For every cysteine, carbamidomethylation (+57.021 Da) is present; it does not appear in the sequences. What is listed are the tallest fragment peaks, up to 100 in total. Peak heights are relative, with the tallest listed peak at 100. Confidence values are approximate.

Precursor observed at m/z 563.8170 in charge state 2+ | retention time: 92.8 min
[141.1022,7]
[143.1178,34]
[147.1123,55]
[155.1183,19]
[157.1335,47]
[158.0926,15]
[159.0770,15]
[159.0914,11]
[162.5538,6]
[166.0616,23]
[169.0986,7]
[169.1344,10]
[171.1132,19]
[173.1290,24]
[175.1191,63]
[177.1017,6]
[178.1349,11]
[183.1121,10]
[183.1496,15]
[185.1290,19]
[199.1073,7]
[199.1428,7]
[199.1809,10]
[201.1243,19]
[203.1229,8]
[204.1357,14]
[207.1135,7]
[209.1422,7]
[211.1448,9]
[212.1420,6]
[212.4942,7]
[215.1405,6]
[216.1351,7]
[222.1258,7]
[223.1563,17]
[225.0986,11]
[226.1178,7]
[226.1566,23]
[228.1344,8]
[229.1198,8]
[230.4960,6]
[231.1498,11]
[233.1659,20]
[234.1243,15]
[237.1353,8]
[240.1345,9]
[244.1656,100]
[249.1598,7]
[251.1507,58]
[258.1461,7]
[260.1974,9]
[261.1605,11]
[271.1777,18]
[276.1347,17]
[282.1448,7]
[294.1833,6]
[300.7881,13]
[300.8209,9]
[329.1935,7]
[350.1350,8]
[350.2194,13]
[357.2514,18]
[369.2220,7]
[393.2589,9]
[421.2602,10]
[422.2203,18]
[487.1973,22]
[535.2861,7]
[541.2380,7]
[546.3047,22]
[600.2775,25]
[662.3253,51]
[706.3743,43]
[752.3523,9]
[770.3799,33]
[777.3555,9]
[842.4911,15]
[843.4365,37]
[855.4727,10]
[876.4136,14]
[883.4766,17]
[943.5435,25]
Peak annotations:
147.1123,y1
244.1656,y2
357.2514,y3
706.3743,y6
843.4365,y7
422.2203,y7^2+
171.1132,b2
421.2602,b4
770.3799,b7
883.4766,b8
226.1566,y2-H2O
143.1178,a2
393.2589,a4
855.4727,a8
350.1350,internal-SFD
487.1973,internal-HSFD
Proposed sequence: GLLHSFDLPK
P(correct): 0.99
Other contenders: none
Elemental formula: C53H83N13O14; Calculated monoisotopic mass: 1125.6182 Da; Matched intensity: 33%; Bond coverage: 6 of 9; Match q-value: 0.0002; Protein's organism: Rattus norvegicus; Precursor neutral mass: 1125.619 Da

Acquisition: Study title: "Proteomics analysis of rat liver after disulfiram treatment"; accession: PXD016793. The sample under study is from Rattus norvegicus. Recorded for this sample: strain: Sprague-Dawley; material: liver; treatment: disulfiram; dose: 100 mg/kg body weight; medium: standard diet; time: 12 weeks. The sample was digested using trypsin. Spectra were acquired by HCD fragmentation; the instrument was Q Exactive.